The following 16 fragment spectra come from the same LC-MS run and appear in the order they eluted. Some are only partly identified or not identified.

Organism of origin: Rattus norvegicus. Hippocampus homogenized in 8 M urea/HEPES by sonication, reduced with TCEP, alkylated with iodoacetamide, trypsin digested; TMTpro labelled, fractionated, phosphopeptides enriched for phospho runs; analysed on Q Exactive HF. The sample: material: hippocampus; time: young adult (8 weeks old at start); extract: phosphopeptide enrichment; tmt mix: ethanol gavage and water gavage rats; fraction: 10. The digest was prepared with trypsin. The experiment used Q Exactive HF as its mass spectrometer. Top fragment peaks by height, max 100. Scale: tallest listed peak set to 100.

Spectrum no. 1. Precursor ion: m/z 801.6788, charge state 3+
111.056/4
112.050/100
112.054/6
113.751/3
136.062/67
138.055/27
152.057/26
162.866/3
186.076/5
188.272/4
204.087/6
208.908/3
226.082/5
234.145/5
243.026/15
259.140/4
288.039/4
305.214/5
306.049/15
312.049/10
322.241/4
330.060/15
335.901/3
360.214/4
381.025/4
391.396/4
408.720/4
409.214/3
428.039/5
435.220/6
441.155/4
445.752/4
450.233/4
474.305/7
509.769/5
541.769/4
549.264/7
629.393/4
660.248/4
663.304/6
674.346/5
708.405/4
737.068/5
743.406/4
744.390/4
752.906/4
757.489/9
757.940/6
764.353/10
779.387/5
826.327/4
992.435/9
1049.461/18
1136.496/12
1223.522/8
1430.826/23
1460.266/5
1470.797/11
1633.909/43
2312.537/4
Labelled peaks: no ion series assigned
Peptide: none found

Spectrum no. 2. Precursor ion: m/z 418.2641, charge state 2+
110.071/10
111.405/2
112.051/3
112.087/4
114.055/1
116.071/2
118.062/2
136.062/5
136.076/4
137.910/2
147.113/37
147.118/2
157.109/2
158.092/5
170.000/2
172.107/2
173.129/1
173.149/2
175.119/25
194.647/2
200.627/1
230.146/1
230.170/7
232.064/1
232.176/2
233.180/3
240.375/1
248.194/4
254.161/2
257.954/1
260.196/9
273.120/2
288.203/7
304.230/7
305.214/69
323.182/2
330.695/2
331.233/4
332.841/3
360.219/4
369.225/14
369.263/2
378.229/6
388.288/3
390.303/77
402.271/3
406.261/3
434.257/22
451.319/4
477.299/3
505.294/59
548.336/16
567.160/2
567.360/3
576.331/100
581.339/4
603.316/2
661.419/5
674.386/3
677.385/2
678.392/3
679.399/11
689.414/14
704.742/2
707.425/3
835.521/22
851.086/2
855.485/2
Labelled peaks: no ion series assigned
Peptide: unidentified

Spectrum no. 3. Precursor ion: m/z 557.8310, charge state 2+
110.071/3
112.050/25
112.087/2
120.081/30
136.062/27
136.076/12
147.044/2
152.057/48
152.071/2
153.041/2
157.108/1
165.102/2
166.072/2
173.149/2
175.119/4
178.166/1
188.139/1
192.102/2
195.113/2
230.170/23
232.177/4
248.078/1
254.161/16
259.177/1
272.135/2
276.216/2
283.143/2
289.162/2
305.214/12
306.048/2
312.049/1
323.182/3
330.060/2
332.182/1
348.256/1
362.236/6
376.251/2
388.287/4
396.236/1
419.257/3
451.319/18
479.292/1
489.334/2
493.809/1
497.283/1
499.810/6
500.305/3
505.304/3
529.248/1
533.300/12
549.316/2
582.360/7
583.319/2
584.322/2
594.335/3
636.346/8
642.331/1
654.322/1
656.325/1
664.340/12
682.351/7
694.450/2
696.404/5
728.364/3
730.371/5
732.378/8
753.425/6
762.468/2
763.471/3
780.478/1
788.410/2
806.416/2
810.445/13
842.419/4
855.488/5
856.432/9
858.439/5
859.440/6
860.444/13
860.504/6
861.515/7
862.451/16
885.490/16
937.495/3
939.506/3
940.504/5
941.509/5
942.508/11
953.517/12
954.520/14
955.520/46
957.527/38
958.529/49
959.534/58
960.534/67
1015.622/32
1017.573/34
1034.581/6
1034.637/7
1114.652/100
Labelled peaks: no ion series assigned
Peptide: unknown

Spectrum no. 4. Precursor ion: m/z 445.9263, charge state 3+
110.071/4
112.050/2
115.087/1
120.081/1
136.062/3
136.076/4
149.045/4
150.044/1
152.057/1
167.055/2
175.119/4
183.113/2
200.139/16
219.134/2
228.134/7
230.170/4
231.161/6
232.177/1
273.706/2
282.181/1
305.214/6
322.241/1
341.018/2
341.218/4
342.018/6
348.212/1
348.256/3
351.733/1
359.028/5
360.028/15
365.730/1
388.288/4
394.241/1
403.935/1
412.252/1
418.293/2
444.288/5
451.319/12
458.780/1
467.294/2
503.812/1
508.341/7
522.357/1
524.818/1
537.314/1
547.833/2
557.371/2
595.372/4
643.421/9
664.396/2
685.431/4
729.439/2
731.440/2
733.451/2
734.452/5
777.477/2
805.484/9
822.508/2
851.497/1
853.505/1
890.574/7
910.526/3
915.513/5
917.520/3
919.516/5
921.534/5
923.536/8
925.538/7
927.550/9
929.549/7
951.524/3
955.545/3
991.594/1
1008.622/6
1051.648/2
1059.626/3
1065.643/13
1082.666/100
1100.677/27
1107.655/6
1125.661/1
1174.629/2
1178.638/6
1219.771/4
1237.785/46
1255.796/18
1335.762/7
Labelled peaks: no ion series assigned
Peptide: not identified

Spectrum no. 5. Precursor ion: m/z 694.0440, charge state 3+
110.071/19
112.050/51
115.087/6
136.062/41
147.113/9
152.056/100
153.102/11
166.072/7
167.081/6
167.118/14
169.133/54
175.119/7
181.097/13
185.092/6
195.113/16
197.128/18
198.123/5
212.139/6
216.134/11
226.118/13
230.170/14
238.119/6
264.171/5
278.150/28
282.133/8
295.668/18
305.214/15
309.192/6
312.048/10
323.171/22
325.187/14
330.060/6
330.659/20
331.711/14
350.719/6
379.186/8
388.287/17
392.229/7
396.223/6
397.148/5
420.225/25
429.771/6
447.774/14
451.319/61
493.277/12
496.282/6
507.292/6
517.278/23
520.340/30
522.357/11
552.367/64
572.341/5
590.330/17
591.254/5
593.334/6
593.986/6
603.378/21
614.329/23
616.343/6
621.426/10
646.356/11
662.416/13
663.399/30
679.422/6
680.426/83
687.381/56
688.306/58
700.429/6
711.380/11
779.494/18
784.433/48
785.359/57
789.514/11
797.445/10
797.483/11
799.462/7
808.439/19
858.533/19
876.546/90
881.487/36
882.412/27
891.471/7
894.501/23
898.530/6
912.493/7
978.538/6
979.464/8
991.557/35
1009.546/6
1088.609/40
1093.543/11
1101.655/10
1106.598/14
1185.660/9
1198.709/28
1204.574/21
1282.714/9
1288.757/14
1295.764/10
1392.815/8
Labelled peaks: no ion series assigned
Peptide: unassigned

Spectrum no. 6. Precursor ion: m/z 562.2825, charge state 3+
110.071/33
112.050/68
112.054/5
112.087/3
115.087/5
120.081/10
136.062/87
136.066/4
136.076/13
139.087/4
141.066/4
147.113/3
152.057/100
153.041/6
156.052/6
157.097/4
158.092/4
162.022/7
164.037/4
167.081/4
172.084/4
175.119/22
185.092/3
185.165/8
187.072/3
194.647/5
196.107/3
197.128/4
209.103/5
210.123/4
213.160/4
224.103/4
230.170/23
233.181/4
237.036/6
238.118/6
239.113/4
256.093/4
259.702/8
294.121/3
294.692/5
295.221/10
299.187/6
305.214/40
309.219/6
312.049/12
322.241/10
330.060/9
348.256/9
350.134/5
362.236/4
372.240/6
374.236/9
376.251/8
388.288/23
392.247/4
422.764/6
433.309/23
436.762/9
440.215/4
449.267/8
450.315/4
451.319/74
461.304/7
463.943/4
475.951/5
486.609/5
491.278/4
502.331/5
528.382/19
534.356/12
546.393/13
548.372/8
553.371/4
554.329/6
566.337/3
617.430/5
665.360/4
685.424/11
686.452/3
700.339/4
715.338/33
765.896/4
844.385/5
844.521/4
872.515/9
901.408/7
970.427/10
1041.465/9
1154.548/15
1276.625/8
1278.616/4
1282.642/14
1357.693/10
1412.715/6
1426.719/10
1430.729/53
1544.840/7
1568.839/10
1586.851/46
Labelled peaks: no ion series assigned
Peptide: unidentified

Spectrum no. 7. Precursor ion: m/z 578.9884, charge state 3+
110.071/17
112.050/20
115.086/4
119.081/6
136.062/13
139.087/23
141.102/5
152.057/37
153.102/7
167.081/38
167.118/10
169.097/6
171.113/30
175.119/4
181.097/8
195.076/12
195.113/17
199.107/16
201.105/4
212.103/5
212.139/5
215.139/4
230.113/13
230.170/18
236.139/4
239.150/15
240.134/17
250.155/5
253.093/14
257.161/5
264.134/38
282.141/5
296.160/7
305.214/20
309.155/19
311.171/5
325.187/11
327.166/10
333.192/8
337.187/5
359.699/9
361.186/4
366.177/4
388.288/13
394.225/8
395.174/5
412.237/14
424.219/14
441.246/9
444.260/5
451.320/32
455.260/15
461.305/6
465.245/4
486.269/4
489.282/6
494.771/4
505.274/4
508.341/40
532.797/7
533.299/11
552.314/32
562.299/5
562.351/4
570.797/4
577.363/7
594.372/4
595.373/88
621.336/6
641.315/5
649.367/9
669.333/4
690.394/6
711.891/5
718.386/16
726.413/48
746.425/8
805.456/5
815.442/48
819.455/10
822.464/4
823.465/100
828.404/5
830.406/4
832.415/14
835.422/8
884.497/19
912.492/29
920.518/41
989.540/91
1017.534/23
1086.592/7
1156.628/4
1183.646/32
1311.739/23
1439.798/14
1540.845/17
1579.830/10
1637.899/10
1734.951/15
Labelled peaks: no ion series assigned
Peptide: unassigned

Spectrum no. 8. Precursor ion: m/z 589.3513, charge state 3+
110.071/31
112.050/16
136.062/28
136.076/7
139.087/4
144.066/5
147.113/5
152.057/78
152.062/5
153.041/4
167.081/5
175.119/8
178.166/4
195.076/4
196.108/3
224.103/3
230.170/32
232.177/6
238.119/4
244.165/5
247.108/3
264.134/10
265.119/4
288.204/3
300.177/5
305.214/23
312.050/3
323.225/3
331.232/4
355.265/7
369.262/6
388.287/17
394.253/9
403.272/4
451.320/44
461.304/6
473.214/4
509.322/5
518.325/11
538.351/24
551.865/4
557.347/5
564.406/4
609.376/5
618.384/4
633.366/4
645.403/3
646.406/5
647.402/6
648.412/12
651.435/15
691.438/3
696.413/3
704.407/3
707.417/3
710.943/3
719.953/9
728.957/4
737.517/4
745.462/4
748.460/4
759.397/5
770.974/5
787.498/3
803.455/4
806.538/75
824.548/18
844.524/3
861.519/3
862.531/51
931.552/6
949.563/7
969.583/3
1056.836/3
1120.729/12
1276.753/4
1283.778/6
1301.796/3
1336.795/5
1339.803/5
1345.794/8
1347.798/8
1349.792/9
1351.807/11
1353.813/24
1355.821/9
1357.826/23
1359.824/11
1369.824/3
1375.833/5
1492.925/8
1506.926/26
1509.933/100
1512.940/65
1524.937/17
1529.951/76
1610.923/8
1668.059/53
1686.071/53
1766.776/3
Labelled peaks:
451.320: y1 +K(+304.21)
538.351: y2 +S
651.435: y3 +L
862.531: y5 +PN
737.517: b1 +(+304.21)-K(+304.21)
369.262: b1^2+
844.524: y5-H2O
931.552: y6-H3PO4
806.538: b2-H3PO4
509.322: b4-H3PO4^2+
609.376: b6-H3PO4^2+
305.214: cleaved tag
Peptide: (+304.21)-K(+304.21)S(+79.97)PNLSK(+304.21)
Assignment confidence: 85%
Other candidates: none in contention

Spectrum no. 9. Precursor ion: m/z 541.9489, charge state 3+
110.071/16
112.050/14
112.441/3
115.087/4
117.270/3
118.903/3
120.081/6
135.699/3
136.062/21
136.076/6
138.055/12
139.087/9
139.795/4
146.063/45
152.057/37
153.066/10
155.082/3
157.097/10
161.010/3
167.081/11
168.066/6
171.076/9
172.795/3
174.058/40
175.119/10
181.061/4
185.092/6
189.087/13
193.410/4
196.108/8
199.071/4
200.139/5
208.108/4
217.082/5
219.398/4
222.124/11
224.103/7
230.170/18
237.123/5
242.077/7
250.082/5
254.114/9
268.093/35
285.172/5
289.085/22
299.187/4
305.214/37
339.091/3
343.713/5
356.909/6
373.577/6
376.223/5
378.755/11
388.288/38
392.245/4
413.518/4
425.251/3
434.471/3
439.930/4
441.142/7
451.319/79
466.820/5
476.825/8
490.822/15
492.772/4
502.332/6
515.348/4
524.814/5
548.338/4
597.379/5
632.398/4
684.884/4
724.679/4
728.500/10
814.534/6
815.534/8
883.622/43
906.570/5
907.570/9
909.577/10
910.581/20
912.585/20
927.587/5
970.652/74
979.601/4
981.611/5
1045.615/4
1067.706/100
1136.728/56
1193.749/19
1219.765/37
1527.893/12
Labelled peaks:
451.319: y1 +K(+304.21)
883.622: y2 +K(+304.21)
970.652: y3 +S
1067.706: y4 +P
174.058: b1 +(+42.01)-M
289.085: b2 +D
476.825: y3-H2O^2+
1136.728: y5-H3PO4
146.063: a1
305.214: cleaved tag
Peptide: (+42.01)-MDTS(+79.97)PSK(+304.21)K(+304.21)
Assignment confidence: 40%
Other candidates: (+42.01)-MDT(+79.97)SPSK(+304.21)K(+304.21) (5%)

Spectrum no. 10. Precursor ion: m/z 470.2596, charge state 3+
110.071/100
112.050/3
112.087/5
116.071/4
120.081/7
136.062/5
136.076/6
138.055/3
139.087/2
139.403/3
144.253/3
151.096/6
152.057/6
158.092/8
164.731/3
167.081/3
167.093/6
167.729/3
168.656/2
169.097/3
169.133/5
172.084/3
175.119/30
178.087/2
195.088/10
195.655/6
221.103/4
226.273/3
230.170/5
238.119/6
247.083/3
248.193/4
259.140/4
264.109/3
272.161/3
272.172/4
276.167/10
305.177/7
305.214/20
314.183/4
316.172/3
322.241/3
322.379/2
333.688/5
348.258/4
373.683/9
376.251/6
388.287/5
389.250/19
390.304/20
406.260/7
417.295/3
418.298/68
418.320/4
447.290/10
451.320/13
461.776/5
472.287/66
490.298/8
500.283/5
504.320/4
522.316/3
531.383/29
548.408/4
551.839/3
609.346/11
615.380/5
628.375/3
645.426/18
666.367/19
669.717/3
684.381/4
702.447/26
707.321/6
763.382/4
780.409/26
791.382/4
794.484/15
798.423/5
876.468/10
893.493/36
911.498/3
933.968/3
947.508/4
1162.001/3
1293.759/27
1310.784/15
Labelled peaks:
175.119: y1 +R
276.167: y2 +T
389.250: y3 +L
707.321: y5 +HT(+79.97)
418.298: b1 +(+304.21)-I
531.383: b2 +L
645.426: b3 +N
702.447: b4 +G
158.092: y1-NH3
259.140: y2-NH3
472.287: y4-H3PO4
609.346: y5-H3PO4
305.177: y5-H3PO4^2+
666.367: y6-H3PO4
333.688: y6-H3PO4^2+
780.409: y7-H3PO4
893.493: y8-H3PO4
461.776: b6-H3PO4^2+
390.304: a1
167.093: int. GH-CO
195.088: int. GH
110.071: imm H
112.087: imm R-NH3
305.214: cleaved tag
Peptide: (+304.21)-ILNGHT(+79.97)LTR
Assignment confidence: 99%
Other candidates: none in contention
Protein's organism: Rattus norvegicus

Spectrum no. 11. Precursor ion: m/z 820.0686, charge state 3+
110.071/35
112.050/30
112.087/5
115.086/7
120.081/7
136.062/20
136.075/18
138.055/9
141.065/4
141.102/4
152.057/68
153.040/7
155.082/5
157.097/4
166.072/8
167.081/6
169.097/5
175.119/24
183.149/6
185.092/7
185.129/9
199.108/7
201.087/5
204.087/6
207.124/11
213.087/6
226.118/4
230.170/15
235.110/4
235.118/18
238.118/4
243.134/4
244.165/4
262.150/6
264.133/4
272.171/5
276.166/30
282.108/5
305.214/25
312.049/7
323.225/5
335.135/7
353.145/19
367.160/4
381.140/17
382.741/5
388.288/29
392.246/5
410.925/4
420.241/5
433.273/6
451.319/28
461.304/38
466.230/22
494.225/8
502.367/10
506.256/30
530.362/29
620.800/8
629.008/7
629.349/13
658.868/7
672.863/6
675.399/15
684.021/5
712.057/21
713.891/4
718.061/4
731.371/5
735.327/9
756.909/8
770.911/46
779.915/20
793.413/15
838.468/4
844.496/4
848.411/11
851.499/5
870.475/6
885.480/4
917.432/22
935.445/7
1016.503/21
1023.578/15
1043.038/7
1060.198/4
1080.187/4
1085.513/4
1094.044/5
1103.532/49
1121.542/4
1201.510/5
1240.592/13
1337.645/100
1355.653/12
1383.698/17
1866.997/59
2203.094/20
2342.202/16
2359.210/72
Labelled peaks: no ion series assigned
Peptide: unassigned

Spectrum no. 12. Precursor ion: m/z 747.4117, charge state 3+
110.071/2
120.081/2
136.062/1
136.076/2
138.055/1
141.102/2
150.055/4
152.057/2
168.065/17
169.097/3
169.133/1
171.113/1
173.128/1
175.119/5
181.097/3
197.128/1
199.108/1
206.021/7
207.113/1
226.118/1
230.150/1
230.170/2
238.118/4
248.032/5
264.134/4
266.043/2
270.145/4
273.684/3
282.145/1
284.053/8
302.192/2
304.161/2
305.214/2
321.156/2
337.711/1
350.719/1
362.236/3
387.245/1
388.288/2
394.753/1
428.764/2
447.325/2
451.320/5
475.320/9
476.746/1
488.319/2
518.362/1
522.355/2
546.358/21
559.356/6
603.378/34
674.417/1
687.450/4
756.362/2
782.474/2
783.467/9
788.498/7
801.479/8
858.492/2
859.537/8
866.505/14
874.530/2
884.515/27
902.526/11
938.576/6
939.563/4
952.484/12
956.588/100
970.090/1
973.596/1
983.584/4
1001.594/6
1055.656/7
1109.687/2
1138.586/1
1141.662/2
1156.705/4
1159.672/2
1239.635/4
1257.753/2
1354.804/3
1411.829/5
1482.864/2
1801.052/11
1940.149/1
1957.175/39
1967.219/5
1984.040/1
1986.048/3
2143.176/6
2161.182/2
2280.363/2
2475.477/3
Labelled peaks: no ion series assigned
Peptide: unassigned

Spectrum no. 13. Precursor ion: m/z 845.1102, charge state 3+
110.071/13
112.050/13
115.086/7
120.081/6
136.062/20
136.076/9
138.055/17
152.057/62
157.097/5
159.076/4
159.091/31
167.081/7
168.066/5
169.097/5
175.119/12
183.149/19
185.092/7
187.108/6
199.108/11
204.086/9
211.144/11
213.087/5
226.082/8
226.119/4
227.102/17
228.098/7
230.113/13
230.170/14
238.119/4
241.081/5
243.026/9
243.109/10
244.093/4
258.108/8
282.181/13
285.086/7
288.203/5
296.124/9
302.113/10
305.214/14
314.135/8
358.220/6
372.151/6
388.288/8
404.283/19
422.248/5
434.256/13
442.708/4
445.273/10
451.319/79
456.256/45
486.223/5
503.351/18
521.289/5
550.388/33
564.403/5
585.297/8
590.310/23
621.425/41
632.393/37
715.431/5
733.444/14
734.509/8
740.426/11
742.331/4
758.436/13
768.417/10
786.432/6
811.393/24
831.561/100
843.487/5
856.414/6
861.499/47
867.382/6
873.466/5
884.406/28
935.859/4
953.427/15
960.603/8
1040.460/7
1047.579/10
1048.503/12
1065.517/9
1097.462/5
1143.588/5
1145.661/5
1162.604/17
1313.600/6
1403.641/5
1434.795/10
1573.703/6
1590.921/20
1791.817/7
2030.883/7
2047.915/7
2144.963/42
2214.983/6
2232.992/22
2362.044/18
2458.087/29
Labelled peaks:
451.319: y1 +K(+304.21)
550.388: y2 +V
621.425: y3 +A
734.509: y4 +L
831.561: y5 +P
960.603: y6 +E
434.256: b1 +(+304.21)-E
521.289: b2 +S
884.406: b5 +S(+79.97)PV
1573.703: b12
590.310: b3-H3PO4
786.432: b5-H3PO4
873.466: b6-H3PO4
953.427: b6-H2O
1040.460: b7-H2O
1313.600: b10-H2O
856.414: a5
282.181: int. PLA
372.151: int. NQE
305.214: cleaved tag
Peptide: (+304.21)-ESS(+79.97)PVSSSSVNQEPLAVK(+304.21)
Assignment confidence: 98%
Other candidates: none in contention
Protein's organism: Rattus norvegicus

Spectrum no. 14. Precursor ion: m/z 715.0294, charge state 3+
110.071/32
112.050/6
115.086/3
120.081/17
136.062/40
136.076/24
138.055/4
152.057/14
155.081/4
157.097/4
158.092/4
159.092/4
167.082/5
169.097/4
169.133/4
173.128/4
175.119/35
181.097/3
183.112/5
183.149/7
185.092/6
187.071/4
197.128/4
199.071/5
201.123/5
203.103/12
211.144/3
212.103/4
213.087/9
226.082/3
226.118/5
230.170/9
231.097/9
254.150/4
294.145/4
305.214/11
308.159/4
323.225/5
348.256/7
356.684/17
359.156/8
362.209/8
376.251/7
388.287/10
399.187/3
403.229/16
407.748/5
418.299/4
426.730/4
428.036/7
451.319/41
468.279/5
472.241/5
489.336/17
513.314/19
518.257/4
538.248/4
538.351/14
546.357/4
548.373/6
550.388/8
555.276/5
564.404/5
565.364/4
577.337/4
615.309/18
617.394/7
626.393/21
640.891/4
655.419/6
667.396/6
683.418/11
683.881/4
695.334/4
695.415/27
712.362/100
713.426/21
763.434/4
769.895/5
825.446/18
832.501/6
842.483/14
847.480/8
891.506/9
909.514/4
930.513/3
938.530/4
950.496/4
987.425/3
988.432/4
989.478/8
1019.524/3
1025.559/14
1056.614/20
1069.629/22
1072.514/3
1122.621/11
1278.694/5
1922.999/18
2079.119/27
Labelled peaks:
175.119: y1 +R
513.314: y4 +PQL
989.478: y8
376.251: b1 +(+304.21)-A
489.336: b2 +L
626.393: b3 +H
713.426: b4 +S
158.092: y1-NH3
891.506: y8-H3PO4
1072.514: y9-H3PO4
695.415: b4-H2O
842.483: b5-H2O
1056.614: b7-H3PO4
577.337: b8-H3PO4^2+
348.256: a1
110.071: imm H
120.081: imm F
305.214: cleaved tag
Peptide: (+304.21)-ALHSFIT(+79.97)PPTT(+79.97)PQLR
Assignment confidence: 70%
Other candidates: (+304.21)-ALHSFIT(+79.97)PPT(+79.97)TPQLR (15%)
Protein's organism: Rattus norvegicus

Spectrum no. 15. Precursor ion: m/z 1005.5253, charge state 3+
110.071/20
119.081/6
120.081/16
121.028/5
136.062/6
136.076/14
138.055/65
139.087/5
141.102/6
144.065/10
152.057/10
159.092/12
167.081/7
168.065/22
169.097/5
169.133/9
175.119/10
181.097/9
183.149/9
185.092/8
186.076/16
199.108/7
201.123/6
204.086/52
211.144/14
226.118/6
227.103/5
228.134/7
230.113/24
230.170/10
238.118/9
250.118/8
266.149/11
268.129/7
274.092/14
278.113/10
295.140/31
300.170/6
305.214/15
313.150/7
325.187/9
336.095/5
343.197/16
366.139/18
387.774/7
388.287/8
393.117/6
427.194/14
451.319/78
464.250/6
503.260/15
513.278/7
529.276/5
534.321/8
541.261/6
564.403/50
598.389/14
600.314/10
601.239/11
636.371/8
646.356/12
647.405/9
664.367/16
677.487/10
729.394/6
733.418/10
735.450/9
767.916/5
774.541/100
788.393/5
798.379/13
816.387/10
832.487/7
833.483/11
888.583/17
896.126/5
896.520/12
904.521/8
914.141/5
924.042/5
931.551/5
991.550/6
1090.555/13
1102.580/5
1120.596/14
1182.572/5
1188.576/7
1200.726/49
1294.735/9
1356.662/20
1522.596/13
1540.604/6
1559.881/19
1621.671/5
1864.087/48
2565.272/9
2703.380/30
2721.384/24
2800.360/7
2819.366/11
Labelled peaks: no ion series assigned
Peptide: unidentified

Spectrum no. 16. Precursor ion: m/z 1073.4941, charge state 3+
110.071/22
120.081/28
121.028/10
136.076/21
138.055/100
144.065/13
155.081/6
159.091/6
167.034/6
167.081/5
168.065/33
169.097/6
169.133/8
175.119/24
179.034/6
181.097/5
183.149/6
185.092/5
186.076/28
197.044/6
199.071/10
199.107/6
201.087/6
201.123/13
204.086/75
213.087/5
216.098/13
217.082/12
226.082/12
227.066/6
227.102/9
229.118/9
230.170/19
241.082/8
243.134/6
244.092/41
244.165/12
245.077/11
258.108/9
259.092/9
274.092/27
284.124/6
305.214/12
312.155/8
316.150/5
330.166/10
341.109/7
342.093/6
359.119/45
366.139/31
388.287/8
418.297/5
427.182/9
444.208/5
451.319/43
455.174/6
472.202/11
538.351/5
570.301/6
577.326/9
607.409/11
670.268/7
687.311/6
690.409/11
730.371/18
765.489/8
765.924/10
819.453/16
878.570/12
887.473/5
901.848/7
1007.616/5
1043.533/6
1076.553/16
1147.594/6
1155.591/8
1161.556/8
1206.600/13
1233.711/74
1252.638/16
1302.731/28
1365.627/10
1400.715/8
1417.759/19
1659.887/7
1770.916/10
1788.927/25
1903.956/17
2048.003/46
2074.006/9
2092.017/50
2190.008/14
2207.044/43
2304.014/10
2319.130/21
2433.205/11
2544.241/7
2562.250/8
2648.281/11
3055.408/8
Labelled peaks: no ion series assigned
Peptide: none found